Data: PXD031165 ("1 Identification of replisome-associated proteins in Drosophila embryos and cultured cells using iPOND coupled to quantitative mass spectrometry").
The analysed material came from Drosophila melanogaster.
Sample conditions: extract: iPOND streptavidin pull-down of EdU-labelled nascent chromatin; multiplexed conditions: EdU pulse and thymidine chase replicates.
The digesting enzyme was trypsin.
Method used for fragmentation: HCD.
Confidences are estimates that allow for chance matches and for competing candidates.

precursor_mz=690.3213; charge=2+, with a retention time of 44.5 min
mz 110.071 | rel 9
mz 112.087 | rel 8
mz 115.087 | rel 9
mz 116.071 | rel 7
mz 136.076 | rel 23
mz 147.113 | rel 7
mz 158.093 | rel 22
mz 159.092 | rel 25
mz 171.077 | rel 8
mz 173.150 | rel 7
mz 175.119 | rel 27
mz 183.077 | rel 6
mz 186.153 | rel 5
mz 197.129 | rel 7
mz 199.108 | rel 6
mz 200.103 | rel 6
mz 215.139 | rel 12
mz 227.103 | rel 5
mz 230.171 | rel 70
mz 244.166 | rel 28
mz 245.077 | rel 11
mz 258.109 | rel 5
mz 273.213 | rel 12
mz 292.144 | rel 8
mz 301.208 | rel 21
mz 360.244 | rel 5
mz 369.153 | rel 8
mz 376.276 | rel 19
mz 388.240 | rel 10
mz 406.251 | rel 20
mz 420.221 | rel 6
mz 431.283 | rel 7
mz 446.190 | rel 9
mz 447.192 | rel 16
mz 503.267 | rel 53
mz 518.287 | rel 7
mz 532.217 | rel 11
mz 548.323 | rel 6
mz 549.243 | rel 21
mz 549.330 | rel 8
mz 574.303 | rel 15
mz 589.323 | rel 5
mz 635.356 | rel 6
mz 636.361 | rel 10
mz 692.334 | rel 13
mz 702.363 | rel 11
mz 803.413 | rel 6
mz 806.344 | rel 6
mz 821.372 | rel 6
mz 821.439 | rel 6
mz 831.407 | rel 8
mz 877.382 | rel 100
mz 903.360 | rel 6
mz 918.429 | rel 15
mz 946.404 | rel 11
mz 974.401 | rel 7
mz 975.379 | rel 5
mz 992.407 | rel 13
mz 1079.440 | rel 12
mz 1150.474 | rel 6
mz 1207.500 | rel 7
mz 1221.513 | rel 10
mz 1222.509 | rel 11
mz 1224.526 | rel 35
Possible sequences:
- [TMT6plex]-ASDAQEYD[Dehydrated]GGR (fairly high)
Mods: a TMT 6/10/11-plex tag on the N-terminus and dehydration on D8 | Chemical formula: C54[13C]4H87N16[15N]O22 | Theoretical neutral mass: 1378.6316 Da | Cleavages seen: 7 of 10 | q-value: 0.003 | Measured neutral mass: 1378.628 Da
Interpreted peaks:
mz,ion
175.119,y1+
549.243,y5+
806.344,y7+
877.382,y8+
992.407,y9+
1079.440,y10+
301.208,b1+
388.240,b2+
503.267,b3+
574.303,b4+
702.363,b5+
831.407,b6+
158.093,y1-NH3+
369.153,y4-NH3+
532.217,y5-NH3+
974.401,y9-H2O+
975.379,y9-NH3+
273.213,a1+
360.244,a2+
803.413,a6+
200.103,internal-AQ
258.109,internal-QE
112.087,immonium R-NH3
136.076,immonium Y
230.171,tag ion